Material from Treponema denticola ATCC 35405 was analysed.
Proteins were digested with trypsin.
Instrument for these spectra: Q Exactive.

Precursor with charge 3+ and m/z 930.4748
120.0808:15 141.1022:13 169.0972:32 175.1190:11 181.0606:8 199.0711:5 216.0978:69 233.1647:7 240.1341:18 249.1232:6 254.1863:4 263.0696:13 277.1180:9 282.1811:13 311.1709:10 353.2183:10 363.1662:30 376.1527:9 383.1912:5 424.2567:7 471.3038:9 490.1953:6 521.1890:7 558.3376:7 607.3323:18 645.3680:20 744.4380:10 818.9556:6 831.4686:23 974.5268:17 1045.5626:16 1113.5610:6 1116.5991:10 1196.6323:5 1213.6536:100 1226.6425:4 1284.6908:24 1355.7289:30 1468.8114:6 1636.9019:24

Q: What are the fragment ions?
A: {"175.1190": "y1 +R", "471.3038": "y4 +PAK", "558.3376": "y5 +S", "645.3680": "y6 +S", "744.4380": "y7 +V", "831.4686": "y8 +S", "974.5268": "y9 +E[Methyl]", "1045.5626": "y10 +A", "1116.5991": "y11 +A", "1213.6536": "y12 +P", "607.3323": "y12 2+", "1284.6908": "y13 +A", "1355.7289": "y14 +A", "1468.8114": "y15 +I", "1636.9019": "y17 +PA", "818.9556": "y17 2+", "216.0978": "b2 +SQ", "363.1662": "b3 +F", "1196.6323": "y12-NH3", "199.0711": "b2-NH3", "141.1022": "internal PA-CO", "169.0972": "internal PA", "240.1341": "internal AAP", "263.0696": "internal DM[Oxidation]", "282.1811": "internal PAI", "311.1709": "internal AAPA", "353.2183": "internal PAIA", "376.1527": "internal IDM[Oxidation]", "383.1912": "internal PAAE[Methyl]", "424.2567": "internal PAIAA", "490.1953": "internal DM[Oxidation]LN", "120.0808": "Imm-F"}

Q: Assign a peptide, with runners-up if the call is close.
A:
1) SQFIDM[Oxidation]LNSTPAIAAPAAE[Methyl]SVSSPAKR	90%